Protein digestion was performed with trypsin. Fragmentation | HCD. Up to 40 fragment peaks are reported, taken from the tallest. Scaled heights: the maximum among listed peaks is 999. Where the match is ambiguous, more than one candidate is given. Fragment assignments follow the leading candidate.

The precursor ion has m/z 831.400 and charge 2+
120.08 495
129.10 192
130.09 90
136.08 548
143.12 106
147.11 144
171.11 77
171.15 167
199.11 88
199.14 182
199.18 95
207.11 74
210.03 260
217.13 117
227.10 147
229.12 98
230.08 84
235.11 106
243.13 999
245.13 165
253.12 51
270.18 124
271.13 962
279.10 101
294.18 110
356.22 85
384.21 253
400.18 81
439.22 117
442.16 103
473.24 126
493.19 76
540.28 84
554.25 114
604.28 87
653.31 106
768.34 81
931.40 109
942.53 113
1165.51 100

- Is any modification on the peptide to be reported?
  Yes. Mods: acetylation on the N-terminus.

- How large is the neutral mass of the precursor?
  That works out to 1660.785 Da: (m/z − 1.00728) × 2.

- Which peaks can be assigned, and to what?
  129.10 is y1-H2O | 130.09 is y1-NH3 | 136.08 is imm Y | 147.11 is y1 | 207.11 is internal AY-CO | 235.11 is internal AY | 243.13 is a2 | 253.12 is b2-H2O | 271.13 is b2 | 279.10 is internal YD | 356.22 is a3 | 384.21 is b3 | 439.22 is y3 | 442.16 is internal YYD | 493.19 is internal YDVD | 554.25 is y4 | 653.31 is y5 | 768.34 is y6 | 931.40 is y7 | 1165.51 is y9

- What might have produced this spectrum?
  [+42.0106]-DLLIAYYDVDYEK, probability 99%